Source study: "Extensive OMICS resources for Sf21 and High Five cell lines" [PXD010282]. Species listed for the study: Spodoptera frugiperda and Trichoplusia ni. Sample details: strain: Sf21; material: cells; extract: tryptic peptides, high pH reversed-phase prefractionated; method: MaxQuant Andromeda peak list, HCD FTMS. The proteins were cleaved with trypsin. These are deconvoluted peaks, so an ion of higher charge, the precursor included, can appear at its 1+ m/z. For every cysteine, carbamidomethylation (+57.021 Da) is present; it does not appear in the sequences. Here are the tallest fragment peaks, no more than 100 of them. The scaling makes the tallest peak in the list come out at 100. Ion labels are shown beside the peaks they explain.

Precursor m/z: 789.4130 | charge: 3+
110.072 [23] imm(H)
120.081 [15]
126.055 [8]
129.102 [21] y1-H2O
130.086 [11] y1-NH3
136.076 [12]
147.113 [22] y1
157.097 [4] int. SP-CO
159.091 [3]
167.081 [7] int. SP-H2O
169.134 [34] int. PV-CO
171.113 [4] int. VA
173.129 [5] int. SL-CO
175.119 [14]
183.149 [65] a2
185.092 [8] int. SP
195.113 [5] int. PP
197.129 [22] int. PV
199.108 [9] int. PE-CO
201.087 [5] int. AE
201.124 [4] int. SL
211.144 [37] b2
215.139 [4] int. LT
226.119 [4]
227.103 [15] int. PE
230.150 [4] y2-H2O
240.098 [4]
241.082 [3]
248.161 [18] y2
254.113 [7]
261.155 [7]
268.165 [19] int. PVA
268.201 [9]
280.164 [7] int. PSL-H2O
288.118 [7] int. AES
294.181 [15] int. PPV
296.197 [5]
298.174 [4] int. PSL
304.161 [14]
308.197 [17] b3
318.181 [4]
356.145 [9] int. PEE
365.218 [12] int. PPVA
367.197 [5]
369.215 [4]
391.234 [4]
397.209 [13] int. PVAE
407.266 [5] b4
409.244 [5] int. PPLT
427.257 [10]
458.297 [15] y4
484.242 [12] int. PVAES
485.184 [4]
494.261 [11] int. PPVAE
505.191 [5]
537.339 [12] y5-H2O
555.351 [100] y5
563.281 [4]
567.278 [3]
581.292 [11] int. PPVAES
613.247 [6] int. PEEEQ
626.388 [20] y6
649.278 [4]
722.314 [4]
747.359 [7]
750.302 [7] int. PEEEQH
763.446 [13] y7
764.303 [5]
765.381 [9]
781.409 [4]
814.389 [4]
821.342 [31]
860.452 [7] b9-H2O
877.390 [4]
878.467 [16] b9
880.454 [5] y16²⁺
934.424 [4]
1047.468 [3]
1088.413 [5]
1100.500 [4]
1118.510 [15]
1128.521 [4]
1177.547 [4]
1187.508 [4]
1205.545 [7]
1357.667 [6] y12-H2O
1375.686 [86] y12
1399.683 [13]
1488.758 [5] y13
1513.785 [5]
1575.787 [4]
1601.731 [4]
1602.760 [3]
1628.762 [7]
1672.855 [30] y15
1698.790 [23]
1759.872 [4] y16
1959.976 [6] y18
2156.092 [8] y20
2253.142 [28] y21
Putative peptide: LPPVAESPSLPEEEQHAPPLTK
Probability correct: 99%
Modifications: none | Formula: C106H168N26O35 | Theoretical neutral mass: 2365.2165 Da | Error: +0.3 ppm | Backbone bonds with an ion: 14 of 21 | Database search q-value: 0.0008 | Precursor neutral mass: 2365.217 Da | Order not shown by the fragments: A5-E6, P8-S9, P11-Q15, P19-L20